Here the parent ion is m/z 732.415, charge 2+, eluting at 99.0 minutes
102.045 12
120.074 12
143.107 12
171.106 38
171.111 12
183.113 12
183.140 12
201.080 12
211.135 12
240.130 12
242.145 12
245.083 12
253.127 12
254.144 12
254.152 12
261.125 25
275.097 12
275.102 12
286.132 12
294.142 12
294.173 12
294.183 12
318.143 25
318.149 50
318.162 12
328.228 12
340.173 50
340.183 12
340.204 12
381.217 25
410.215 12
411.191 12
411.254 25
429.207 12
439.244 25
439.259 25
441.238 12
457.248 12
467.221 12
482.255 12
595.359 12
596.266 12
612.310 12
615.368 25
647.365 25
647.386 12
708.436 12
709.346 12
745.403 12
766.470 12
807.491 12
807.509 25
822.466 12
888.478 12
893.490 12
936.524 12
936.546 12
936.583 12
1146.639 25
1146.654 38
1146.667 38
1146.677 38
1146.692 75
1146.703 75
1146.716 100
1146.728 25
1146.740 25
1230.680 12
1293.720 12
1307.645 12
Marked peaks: 294.183: y2 +FK, 381.217: y3 +S, 482.255: y4 +T, 595.359: y5 +L, 708.436: y6 +L, 807.491: y7 +V, 936.546: y8 +E, 1146.677: y10 +PL, 1293.720: y11 +M[Oxidation], 647.365: y11^2+, 171.111: b2 +AV, 318.149: b3 +M[Oxidation], 615.368: y11-CH4SO^2+, 254.152: b3-CH4SO
Top candidate: AVM[Oxidation]PLEVLLTSFK [99%]
PTMs: oxidation on M3; Molecular formula: C68H114N14O19S; Calculated mass: 1462.8105 Da; Intensity explained: 19%; Protein: Uncharacterized protein (CHLRE_03g172950v5, A0A2K3DX78); Measured neutral mass: 1462.815 Da

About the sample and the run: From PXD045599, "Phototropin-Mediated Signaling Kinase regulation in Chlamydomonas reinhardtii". Sampled organism(s): Chlamydomonas reinhardtii. Digestion enzyme: trypsin. MS instrument: TripleTOF 5600.